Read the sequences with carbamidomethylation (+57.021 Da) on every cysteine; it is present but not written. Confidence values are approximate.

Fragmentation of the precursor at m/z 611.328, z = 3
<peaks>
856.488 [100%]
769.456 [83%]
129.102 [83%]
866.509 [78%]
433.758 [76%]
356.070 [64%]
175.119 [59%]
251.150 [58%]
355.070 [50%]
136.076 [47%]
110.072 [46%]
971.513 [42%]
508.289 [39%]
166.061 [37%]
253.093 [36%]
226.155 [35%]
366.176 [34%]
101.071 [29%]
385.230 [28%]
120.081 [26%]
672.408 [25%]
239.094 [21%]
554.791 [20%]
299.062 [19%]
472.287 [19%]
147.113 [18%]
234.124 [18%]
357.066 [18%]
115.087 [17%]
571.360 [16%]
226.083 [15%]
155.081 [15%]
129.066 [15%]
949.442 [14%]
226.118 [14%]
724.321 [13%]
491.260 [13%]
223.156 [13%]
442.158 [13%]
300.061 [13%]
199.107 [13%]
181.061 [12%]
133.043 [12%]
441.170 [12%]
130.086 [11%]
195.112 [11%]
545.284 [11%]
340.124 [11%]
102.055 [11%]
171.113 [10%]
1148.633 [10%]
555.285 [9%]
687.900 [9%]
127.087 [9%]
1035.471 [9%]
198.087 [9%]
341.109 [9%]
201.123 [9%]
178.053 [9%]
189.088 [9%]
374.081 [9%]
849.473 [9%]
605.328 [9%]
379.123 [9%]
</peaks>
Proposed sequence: QNDTPKGPQPPTVSPIR
Assignment confidence: 0.90
PTMs: none | Elemental formula: C79H130N24O26 | Matched intensity: 35% | Bond coverage: 7 of 16 | Protein match: 28S rRNA (cytosine(4447)-C(5))-methyltransferase (NOP2, P46087) | Protein's organism: Homo sapiens | Neutral mass: 1830.962 Da | Stretches of unproven order: Q1-K6, G7-Q9, S14-I16
Peak identities: 175.12 y1+ +R | 472.29 y4+ +SPI | 571.36 y5+ +V | 672.41 y6+ +T | 769.46 y7+ +P | 385.23 y7++ | 866.51 y8+ +P | 433.76 y8++ | 1148.63 y11+ +GPQ | 849.47 y8-NH3+ | 226.08 b2-NH3+ | 340.12 b3-H2O+ | 341.11 b3-NH3+ | 441.17 b4-H2O+ | 442.16 b4-NH3+ | 724.32 b7-NH3+ | 949.44 b9-NH3+ | 101.07 a1+ | 605.33 p-H2O+++ | 508.29 int. PKGPQ

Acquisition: Derived from Homo sapiens. Sample conditions: material: colon tissue; method: LC-MS/MS, Q Exactive HF. Digestion was done with trypsin. Note that fragmentation was by HCD.